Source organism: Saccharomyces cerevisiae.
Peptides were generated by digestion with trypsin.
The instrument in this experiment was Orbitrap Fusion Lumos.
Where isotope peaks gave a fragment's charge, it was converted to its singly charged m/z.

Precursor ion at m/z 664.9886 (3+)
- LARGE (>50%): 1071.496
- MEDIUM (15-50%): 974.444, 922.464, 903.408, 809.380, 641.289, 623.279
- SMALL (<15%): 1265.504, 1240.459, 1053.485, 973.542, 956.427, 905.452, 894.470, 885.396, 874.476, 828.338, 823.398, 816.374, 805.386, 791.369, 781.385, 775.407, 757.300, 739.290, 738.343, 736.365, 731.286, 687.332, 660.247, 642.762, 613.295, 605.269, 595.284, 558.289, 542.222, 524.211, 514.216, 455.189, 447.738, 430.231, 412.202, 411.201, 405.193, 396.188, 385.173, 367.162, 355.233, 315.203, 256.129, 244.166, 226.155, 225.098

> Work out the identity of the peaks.
225.098,internal-SH
226.155,y2-H2O
244.166,y2
256.129,internal-PAS
315.203,y3
385.173,internal-PASE
396.188,b8-H2O^2+
405.193,b8^2+
411.201,internal-SHSV
430.231,y4
455.189,b4
514.216,internal-PASEE
524.211,b5-H2O
542.222,b5
558.289,y5
613.295,a6
623.279,b6-H2O
641.289,b6
687.332,y6
738.343,b7
781.385,a8
791.369,b8-H2O
809.380,b8
816.374,y7
885.396,y8-H2O
894.470,a9
903.408,y8
922.464,b9
956.427,y9-H2O
974.444,y9
1053.485,y10-H2O
1071.496,y10

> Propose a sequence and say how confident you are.
TESHSVPAIPASEEQDAPK (prob. 0.99)